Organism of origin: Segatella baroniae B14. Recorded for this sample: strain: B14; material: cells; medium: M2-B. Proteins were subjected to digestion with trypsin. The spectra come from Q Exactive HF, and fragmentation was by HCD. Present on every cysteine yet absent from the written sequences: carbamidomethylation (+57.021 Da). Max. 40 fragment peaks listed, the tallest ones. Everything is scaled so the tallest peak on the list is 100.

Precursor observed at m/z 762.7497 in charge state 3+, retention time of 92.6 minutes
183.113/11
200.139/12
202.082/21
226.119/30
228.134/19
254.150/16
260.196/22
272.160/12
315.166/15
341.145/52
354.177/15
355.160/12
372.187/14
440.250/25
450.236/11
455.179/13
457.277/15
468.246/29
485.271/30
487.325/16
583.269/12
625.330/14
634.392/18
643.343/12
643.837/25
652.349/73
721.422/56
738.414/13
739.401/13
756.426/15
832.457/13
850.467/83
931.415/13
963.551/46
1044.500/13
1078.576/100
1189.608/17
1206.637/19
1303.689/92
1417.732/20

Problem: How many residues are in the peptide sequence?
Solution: Its length is 21 residues.

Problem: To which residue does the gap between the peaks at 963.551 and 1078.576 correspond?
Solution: The spacing of 115.025 matches aspartate (D), whose residue mass is 115.027.

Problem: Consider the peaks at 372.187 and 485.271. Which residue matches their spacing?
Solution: Gap of 113.084 observed, consistent with residue mass 113.084 for leucine or isoleucine (L/I).

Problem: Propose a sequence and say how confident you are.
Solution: {"GLSNILSAINPQDIESFNILK": 0.99}

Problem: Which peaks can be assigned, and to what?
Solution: 200.14 (internal-NI-CO), 202.08 (internal-SN), 226.12 (internal-PQ), 228.13 (internal-NI), 254.15 (internal-LSA-H2O), 260.20 (y2), 272.16 (internal-LSA), 315.17 (internal-LSN), 341.15 (internal-PQD), 354.18 (b4-H2O), 355.16 (b4-NH3), 372.19 (b4), 457.28 (a5), 468.25 (b5-NH3), 485.27 (b5), 487.33 (y4), 583.27 (internal-PQDIE), 634.39 (y5), 643.34 (y11-H2O^2), 643.84 (y11-NH3^2), 652.35 (y11^2), 721.42 (y6), 738.41 (b8-H2O), 739.40 (b8-NH3), 756.43 (b8), 832.46 (y7-H2O), 850.47 (y7), 963.55 (y8), 1078.58 (y9), 1189.61 (y10-NH3), 1206.64 (y10), 1303.69 (y11), 1417.73 (y12)

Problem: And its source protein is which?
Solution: Outer membrane protein (PBR_0332, D8DXY3), residues 196 to 216.